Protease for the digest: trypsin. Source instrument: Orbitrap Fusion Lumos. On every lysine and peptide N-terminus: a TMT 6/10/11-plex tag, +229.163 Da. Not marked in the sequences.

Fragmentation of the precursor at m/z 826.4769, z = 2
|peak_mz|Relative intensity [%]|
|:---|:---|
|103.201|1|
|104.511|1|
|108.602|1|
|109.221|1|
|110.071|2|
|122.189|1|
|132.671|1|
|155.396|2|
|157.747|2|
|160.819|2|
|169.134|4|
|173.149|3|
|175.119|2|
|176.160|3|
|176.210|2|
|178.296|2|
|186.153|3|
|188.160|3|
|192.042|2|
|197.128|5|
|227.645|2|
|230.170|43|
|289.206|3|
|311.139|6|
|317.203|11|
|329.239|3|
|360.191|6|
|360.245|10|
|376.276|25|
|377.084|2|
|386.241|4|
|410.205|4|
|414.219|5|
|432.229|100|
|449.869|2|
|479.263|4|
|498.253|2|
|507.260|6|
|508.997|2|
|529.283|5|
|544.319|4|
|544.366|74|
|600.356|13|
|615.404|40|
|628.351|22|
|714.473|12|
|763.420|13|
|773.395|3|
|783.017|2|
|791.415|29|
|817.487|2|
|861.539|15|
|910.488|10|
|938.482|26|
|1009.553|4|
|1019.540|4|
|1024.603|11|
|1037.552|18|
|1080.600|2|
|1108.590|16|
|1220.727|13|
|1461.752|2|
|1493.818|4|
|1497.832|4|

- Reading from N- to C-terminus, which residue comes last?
  K = lysine.

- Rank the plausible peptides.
    SDPVYFVAPAK | secure

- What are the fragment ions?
  376.28 -> y1, 544.37 -> y3, 615.40 -> y4, 714.47 -> y5, 861.54 -> y6, 1024.60 -> y7, 1220.73 -> y9, 317.20 -> b1, 432.23 -> b2, 529.28 -> b3, 628.35 -> b4, 791.42 -> b5, 938.48 -> b6, 1037.55 -> b7, 1108.59 -> b8, 414.22 -> b2-18, 1019.54 -> b7-18, 289.21 -> a1, 600.36 -> a4, 763.42 -> a5, 910.49 -> a6, 1009.55 -> a7, 1080.60 -> a8, 169.13 -> internal-PV-28, 197.13 -> internal-PV, 311.14 -> internal-YF, 360.19 -> internal-PVY, 410.21 -> internal-VYF, 507.26 -> internal-PVYF, 230.17 -> tag ion

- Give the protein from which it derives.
  Laminin subunit gamma-2 (LAMC2, A0A8C0M822), residues 246 to 256 (not unique: other genes encoding it, 1).

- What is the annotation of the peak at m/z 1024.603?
  The identity of the m/z 1024.603 peak is y7: the last 7 residues (YFVAPAK), charge 1+.